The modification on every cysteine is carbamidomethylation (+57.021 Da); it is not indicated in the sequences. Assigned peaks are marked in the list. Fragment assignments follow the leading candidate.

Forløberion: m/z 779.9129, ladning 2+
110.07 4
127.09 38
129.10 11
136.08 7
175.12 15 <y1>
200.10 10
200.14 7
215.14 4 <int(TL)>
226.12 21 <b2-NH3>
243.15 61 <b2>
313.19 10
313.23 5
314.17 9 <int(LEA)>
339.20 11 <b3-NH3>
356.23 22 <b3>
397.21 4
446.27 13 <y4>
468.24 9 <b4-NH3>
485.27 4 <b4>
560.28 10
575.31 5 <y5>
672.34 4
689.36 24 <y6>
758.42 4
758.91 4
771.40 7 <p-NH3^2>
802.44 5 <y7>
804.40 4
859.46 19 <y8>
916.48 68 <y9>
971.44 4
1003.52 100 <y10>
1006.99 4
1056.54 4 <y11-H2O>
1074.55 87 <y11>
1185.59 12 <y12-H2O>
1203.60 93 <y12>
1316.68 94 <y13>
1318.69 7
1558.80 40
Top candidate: AK(+43.01)LEASGGINEGTLR, 0.85 / other, 0.15
Molecular formula: C64H111N21O24
Precursor error: +0.1 ppm
Source protein: Nicotinate-nucleotide pyrophosphorylase [carboxylating] (nadC, P30819)
Measured neutral mass: 1557.811 Da

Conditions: The sample was obtained from Pseudomonas aeruginosa BWHPSA046. Conditions of this sample: strain: PAO1; material: total cell lysate; extract: streptavidin enrichment of desthiobiotin-clicked proteins. Proteolysis was carried out with trypsin. Source instrument: Q Exactive Plus. Processing: isotope clusters collapsed and converted to charge 1; other peaks left as measured.